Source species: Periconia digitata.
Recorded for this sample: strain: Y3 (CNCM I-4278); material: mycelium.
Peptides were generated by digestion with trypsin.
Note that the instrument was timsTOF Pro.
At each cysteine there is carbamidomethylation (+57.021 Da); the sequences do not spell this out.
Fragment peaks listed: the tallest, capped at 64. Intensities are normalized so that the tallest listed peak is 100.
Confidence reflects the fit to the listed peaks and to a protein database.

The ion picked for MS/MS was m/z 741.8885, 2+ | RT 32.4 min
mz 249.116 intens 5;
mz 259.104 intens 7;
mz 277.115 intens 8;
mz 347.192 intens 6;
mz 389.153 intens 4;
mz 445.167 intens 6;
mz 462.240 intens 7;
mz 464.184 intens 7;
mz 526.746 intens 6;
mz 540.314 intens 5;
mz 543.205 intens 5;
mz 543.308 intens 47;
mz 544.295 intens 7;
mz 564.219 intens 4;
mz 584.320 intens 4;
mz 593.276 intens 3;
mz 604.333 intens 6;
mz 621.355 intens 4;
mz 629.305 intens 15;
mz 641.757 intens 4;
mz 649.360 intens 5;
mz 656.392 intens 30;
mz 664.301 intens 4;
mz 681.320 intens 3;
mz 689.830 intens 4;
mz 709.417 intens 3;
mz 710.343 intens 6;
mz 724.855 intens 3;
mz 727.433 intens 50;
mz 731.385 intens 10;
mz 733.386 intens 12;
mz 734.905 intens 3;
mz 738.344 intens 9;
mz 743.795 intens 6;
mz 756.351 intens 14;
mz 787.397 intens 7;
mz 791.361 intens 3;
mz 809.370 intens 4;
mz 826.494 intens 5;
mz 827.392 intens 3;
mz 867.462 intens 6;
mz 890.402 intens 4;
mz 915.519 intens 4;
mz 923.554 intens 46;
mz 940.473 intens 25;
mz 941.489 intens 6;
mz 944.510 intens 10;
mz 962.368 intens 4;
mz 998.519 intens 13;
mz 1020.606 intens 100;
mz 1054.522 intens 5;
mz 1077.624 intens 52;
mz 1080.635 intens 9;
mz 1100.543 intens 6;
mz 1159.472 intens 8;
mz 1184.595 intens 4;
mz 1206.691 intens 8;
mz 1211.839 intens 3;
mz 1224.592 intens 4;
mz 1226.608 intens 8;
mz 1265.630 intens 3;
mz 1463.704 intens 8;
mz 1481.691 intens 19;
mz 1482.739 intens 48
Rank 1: EFEGPPVALPVEAK
ID confidence: 0.99
PTMs: none; Formula: C69H107N15O21; Theoretical neutral mass: 1481.7766 Da; Mass error: -9.5 ppm; Explained intensity: 59%; Bond coverage: 10 of 13; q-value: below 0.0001; Organism: Periconia digitata; Residues whose order the peaks leave open: E1-F2, P10-V11, A13-K14
Peak annotations: 1020.606 y10+; 1077.624 y11+; 727.433 y7+; 543.308 y5+; 923.554 y9+; 656.392 y6+; 940.473 b9+; 756.351 b7+; 733.386 parent-NH3++; 738.344 b7-H2O+; 277.115 b2+; 1206.691 y12+; 259.104 b2-H2O+; 347.192 y3+; 445.167 b4-H2O+; 826.494 y8+; 809.370 b8-H2O+; 827.392 b8+; 709.417 y7-H2O+; 1265.630 b12+